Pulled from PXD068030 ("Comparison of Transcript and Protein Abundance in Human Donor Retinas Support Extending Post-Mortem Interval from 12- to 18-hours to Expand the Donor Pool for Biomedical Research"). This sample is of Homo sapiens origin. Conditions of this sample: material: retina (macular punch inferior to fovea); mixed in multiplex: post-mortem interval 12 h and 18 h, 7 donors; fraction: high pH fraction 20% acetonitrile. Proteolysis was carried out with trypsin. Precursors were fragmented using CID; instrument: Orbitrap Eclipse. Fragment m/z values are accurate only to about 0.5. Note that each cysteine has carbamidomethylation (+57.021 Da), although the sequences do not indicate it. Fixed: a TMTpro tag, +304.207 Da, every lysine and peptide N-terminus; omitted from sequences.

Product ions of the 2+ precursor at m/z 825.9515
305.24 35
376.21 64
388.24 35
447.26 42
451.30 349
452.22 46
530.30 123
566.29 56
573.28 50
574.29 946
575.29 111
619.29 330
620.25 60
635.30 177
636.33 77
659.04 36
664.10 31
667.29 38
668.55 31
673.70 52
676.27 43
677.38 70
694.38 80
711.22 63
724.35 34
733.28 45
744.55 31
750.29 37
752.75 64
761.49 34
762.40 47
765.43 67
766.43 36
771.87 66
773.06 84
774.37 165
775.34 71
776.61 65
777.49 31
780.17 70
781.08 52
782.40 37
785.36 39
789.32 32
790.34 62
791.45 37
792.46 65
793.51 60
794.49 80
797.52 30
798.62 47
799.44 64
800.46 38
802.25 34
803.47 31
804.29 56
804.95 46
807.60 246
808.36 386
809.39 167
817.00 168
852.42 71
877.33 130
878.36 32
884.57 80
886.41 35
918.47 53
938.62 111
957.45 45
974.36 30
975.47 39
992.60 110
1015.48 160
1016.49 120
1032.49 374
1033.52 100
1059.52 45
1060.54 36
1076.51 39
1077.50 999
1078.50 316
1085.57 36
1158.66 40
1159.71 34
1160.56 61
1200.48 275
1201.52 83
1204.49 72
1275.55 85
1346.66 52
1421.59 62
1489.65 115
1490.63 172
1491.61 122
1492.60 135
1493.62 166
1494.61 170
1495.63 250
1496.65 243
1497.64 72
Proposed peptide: AAGDGGSGPPEK, probability 0.99
Modified residues: only the fixed ones
Chemical formula: C58[13C]14H117N15[15N]4O24
Precursor error: +0.9 ppm
Intensity explained: 37%
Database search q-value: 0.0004
Protein: E3 ubiquitin-protein ligase BRE1B (RNF40, O75150)
Position in protein: 9-20
Assignments:
- y9++, 574.29
- y8, 1032.49
- y1, 451.30
- b4, 619.29
- b11, 1200.48
- p-H2O++, 817.00
- y4, 774.37
- y8-NH3, 1015.48
- b8, 877.33
- y8-NH3 iso1, 1016.49
- y8 iso1, 1033.52
- y11, 1275.55
- b11 iso1, 1201.52
- y10, 1204.49
- y4 iso1, 775.34
- y3, 677.38
- b1, 376.21
- b4 iso1, 620.25
- y6, 918.47
- y1 iso1, 452.22
- y7-H2O, 957.45
- b6, 733.28
- b5, 676.27
- b2, 447.26
- y7, 975.47
- b7-H2O, 802.25
- b8 iso1, 878.36
- b9, 974.36